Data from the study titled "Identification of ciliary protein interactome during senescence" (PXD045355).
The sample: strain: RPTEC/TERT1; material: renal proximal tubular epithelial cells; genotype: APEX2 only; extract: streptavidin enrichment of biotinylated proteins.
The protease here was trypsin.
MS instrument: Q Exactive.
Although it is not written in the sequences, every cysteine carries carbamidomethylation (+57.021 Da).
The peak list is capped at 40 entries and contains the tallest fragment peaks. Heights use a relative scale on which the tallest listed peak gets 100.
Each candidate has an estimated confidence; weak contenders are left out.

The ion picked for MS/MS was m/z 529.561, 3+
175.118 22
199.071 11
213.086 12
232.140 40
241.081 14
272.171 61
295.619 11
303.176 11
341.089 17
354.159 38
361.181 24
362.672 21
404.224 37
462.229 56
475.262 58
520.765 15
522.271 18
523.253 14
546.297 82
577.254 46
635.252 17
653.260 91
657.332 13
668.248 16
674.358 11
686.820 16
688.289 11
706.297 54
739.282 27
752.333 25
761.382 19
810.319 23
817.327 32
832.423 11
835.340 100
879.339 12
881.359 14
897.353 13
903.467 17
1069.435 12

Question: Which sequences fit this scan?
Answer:
1) AGHSENGVEEDTEGR	secure

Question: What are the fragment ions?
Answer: 175.118 = y1+ | 232.140 = y2+ | 361.181 = y3+ | 462.229 = y4+ | 577.254 = y5+ | 706.297 = y6+ | 835.340 = y7+ | 653.260 = b7+ | 752.333 = b8+ | 688.289 = y6-H2O+ | 817.327 = y7-H2O+ | 635.252 = b7-H2O+

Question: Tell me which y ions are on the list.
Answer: y1, y2, y3, y4, y5, y6 and y7.

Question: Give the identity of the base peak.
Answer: What appears at m/z 835.340 is y7+, namely the last 7 residues (EEDTEGR), charge 1+.

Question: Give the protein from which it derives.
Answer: Opioid growth factor receptor (OGFR, Q9NZT2), residues 493 to 507.